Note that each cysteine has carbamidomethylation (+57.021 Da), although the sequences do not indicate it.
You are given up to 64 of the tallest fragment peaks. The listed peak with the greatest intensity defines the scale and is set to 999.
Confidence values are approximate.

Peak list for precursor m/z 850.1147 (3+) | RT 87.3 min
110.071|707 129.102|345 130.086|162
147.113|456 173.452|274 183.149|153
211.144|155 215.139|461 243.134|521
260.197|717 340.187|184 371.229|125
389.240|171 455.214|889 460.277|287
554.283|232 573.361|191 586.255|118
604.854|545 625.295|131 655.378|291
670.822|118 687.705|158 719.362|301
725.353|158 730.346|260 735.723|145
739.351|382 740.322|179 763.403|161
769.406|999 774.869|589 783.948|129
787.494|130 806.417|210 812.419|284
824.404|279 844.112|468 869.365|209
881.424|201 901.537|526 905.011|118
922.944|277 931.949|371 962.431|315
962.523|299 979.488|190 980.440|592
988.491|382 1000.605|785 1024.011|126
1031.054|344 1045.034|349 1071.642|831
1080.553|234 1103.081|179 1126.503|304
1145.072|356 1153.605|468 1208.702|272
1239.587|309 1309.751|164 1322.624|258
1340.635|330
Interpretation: IETGSHDEISGITHAVNTLLAELK (secure, 99%)
PTMs: none
Backbone bonds with an ion: 21 of 23
Organism: Sulfurospirillum multivorans
Precursor neutral mass: 2547.322 Da
Ion assignments: 110.071 is H immonium; 129.102 is y1-H2O; 130.086 is y1-NH3; 147.113 is y1; 215.139 is a2; 243.134 is b2; 260.197 is y2; 371.229 is y3-H2O; 389.240 is y3; 460.277 is y4; 573.361 is y5; 604.854 is y11++; 625.295 is b6; 655.378 is y12++; 670.822 is b13++; 730.346 is b14-H2O++; 735.723 is y21+++; 739.351 is b14++; 740.322 is b7; 769.406 is y22+++; 774.869 is b15++; 783.948 is y15++; 787.494 is y7; 812.419 is y23+++; 824.404 is b16++; 844.112 is p-H2O+++; 869.365 is b8; 881.424 is b17++; 901.537 is y8; 905.011 is y17++; 922.944 is b18-H2O++; 931.949 is b18++; 962.523 is y18++; 979.488 is b19-H2O++; 988.491 is b19++; 1000.605 is y9; 1031.054 is y19++; 1045.034 is b20++; 1071.642 is y10; 1080.553 is b21++; 1103.081 is y21++; 1126.503 is b11; 1145.072 is b22++; 1153.605 is y22++; 1208.702 is y11; 1239.587 is b12; 1309.751 is y12; 1322.624 is b13-H2O; 1340.635 is b13

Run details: The study's record names Sulfurospirillum multivorans and Sulfurospirillum cavolei NBRC 109482. Experimental condition: material: cells; extract: crude extract, short SDS gel cleanup. Enzyme: trypsin. Precursors were fragmented using HCD; instrument: Orbitrap Fusion.